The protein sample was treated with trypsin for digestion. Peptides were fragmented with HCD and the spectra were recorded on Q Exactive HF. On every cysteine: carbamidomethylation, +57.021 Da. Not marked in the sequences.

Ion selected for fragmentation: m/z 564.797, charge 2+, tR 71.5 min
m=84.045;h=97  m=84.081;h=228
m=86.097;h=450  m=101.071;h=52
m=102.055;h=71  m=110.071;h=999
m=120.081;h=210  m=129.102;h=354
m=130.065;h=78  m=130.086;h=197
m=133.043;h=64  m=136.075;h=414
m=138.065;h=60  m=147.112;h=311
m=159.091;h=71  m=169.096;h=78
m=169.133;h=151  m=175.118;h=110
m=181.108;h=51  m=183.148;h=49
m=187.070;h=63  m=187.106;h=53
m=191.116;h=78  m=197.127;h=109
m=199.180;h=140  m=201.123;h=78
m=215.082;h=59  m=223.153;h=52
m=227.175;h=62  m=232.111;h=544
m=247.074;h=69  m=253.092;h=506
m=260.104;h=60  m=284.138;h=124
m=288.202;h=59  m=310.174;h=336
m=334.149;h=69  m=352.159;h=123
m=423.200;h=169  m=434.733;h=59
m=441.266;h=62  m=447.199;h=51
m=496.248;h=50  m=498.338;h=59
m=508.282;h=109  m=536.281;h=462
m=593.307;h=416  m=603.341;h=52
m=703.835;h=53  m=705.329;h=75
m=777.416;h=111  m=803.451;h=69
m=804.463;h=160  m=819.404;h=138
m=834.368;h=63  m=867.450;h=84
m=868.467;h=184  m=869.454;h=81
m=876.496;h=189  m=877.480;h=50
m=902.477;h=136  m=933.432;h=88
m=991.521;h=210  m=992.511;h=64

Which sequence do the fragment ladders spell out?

From precursor m/z 564.797 and charge 2+, the neutral mass comes to 1127.579 Da.

Series: y; read from: C-terminus; start: water plus a proton (19.018):
y1 147.112: +128.094 = K
y2 310.174: +163.062 = Y
y3 496.248: +186.074 = W
y4 593.307: +97.059 = P
y6 777.416: +184.109 = possibly A + L/I
y7 876.496: +99.080 = V
y8 991.521: +115.025 = D
Difference between MH+ and the last y ion: 137.07 = H

b series read N-terminus first; origin at a proton (1.007):
b2 253.092: +252.085 = possibly D + H
b3 352.159: +99.067 = V
b4 423.200: +71.041 = A
b5 536.281: +113.081 = L/I
b7 819.404: +283.123 = possibly P + W
From the last b ion to the whole peptide (MH+ - H2O): 291.17 = possibly K + Y

Peptide matched to the spectrum: HDVALPWYK, computed mass 1127.576 Da. The mass differences alone cannot distinguish L from I.

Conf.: 0.99
Fragment assignments: 84.081 Imm-K-NH3; 86.097 Imm-L/I; 110.071 Imm-H; 129.102 y1-H2O; 130.086 y1-NH3; 136.075 Imm-Y; 147.112 y1; 159.091 Imm-W; 253.092 b2; 284.138 int PW; 310.174 y2; 334.149 b3-H2O; 352.159 b3; 423.200 b4; 447.199 int PWY; 496.248 y3; 508.282 a5; 536.281 b5; 593.307 y4; 777.416 y6; 819.404 b7; 876.496 y7; 991.521 y8